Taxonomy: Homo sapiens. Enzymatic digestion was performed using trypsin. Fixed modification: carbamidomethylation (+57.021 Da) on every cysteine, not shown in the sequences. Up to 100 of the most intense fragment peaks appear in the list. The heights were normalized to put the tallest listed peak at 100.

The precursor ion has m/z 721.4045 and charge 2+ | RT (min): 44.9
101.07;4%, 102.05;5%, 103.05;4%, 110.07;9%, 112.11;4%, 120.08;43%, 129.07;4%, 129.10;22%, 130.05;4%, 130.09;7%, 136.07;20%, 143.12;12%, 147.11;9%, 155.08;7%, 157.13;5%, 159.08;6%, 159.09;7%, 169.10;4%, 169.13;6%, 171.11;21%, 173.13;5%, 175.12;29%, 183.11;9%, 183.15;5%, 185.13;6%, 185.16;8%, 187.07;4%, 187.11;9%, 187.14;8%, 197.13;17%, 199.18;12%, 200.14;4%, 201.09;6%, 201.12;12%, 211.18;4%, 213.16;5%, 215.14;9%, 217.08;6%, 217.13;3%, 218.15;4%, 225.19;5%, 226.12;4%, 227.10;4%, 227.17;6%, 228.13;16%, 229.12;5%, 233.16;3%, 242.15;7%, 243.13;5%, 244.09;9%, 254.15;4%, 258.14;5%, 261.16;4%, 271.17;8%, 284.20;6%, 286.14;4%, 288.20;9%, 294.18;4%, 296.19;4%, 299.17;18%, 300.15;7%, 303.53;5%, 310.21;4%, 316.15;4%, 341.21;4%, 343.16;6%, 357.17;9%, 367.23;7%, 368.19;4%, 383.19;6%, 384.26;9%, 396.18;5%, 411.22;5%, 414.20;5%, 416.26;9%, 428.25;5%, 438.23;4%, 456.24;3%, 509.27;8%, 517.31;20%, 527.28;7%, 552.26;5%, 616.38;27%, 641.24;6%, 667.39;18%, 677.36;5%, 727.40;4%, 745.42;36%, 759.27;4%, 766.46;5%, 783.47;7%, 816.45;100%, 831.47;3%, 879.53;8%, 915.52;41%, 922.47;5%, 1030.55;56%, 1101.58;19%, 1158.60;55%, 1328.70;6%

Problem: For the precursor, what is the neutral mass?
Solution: Result 1440.794 Da; calc: (m/z − 1.00728) × 2.

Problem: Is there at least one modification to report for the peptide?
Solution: Modified: yes (deamidation on Q9).

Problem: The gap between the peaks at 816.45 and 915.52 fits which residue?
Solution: Spacing 99.07 -> valine (V), residue mass 99.07.

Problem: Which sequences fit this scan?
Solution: LGLGADVAQ[+0.9840]VTGALR
How sure: 99%

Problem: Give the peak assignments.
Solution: internal GA-CO (101.07); internal GA (129.07); a2+ (143.12); internal AL-CO (157.13); internal TG (159.08); b2+ (171.11); internal VT-CO (173.13); y1+ (175.12); internal VT-H2O (183.11); internal AL (185.13); internal AD (187.07); internal AQ[+0.9840] (201.09); internal VT (201.12); internal GLG (228.13); internal Q[+0.9840]V (229.12); internal LGA (242.15); internal GAD (244.09); internal VTG (258.14); y2-NH3+ (271.17); b3+ (284.20); internal ADV (286.14); y2+ (288.20); internal GLGA (299.17); internal VAQ[+0.9840] (300.15); b4+ (341.21); internal GADV (343.16); internal LGAD (357.17); y4+ (416.26); b6-H2O+ (509.27); y5+ (517.31); b6+ (527.28); y6+ (616.38); y7-H2O+ (727.40); y7+ (745.42); y8+ (816.45); y9+ (915.52); y10+ (1030.55); y11+ (1101.58); y12+ (1158.60); y14+ (1328.70)